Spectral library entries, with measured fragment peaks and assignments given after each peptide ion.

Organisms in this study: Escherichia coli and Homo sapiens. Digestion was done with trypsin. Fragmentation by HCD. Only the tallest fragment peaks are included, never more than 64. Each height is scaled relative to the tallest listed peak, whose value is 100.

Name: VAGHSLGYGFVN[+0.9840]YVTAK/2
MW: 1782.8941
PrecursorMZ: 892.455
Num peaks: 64
101.072 24
104.054 13
110.072 100 Imm-H
120.081 73 Imm-F
127.087 13
129.102 80 y_1-H2O
130.086 31 y_1-NH3
136.062 16
136.076 69 Imm-Y
141.103 17
143.118 34 a_2
147.113 51 y_1
155.082 16
167.081 12
167.093 34 int GH-CO
169.098 19
171.113 19 b_2
173.129 19
175.119 50
183.113 12
195.089 20 int GH
200.140 19 a_3
204.135 16
216.134 30
218.151 18 y_2
225.098 20 int HS
226.119 15
239.115 18
240.134 17
243.110 28
251.103 20 int N[+0.9840]Y-CO
263.139 13 int YV
279.097 13 int N[+0.9840]Y
282.119 12 int GHS
319.196 46 y_3
337.198 23 a_4
365.192 28 b_4
402.234 34
412.252 13
434.212 18 b_5-H2O
452.224 18 b_5
547.302 15 b_6-H2O
565.305 17 b_6
567.189 12
581.335 49 y_5
622.333 13 b_7
688.893 21
696.365 50 y_6
729.362 13
737.417 37
737.909 37
774.380 15
785.389 14 b_8
786.393 30
786.909 12
787.409 14
843.499 14
869.427 15
883.919 13
1073.522 16
1088.547 18 b_11
1152.552 29
1203.562 19 b_12
1219.577 34 y_11
Match probability: 99%